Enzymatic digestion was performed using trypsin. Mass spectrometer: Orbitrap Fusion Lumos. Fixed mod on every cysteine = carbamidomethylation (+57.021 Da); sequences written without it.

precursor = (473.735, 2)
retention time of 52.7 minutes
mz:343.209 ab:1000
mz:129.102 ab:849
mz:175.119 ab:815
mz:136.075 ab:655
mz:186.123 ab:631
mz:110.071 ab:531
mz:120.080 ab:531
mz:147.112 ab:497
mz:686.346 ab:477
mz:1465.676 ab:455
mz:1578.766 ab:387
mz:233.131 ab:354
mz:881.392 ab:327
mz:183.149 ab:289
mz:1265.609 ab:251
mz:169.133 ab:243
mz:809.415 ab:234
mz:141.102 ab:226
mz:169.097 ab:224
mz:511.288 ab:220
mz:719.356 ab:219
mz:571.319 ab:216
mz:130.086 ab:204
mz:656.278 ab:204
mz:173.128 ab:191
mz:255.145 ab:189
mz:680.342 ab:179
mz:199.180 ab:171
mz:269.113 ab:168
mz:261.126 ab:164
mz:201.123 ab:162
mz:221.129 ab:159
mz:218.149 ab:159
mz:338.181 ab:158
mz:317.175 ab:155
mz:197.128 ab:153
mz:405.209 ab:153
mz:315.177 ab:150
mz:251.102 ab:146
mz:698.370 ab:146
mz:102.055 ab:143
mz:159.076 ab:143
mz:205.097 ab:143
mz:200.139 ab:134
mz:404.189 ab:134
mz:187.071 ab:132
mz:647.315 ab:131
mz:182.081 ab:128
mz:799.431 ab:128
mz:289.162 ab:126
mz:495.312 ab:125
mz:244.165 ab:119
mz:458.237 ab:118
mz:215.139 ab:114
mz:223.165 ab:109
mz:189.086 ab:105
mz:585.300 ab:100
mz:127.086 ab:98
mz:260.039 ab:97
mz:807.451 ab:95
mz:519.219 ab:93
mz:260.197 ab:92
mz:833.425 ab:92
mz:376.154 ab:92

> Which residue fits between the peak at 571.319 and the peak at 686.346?
With a residue mass of 115.027, aspartate (D) matches the gap of 115.027.

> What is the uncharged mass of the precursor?
(m/z − 1.00728) × 2 = 945.455 Da.

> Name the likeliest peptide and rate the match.
M[Oxidation]LDIDPAR
Probability: 0.99

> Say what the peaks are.
- 175.119: y1
- 343.209: y3
- 458.237: y4
- 571.319: y5
- 686.346: y6
- 799.431: y7
- 261.126: b2
- 376.154: b3
- 197.128: b2-CH4SO
- 233.131: a2
Looks chimeric with: NVPLAELRDPQHDNDR (4+, m/z 472.99): y3 404.189, y4 519.219, y5 656.278, y12 1465.676, y13 1578.766